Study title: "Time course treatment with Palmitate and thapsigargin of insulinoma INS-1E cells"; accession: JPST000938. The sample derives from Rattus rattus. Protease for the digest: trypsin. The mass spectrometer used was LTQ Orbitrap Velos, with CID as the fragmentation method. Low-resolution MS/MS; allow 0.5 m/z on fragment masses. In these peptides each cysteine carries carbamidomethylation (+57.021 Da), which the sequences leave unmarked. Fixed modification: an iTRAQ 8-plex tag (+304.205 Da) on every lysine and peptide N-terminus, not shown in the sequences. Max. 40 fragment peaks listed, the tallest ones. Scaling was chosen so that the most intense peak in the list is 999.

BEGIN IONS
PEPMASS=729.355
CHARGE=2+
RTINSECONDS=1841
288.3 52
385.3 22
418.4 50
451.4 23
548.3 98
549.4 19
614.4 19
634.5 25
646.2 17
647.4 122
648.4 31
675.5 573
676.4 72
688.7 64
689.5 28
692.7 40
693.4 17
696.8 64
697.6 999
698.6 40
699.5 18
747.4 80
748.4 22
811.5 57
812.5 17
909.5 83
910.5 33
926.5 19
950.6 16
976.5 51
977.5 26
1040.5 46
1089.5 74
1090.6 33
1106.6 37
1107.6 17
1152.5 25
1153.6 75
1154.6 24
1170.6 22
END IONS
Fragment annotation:
288.3 y2
811.5 y6
1040.5 y8
418.4 b1
647.4 b3
1170.6 b7
909.5 y7-NH3
1152.5 b7-H2O
1153.6 b7-NH3
648.4 b3 13C
812.5 y6 13C
910.5 y7-NH3 13C
1154.6 b7-NH3 13C
Peptide matches: {"LNDM[+15.9949]SCELR": "90%"}
Bond coverage: 3 of 8
Order taken from the database: N2-D3, M4-E7, L8-R9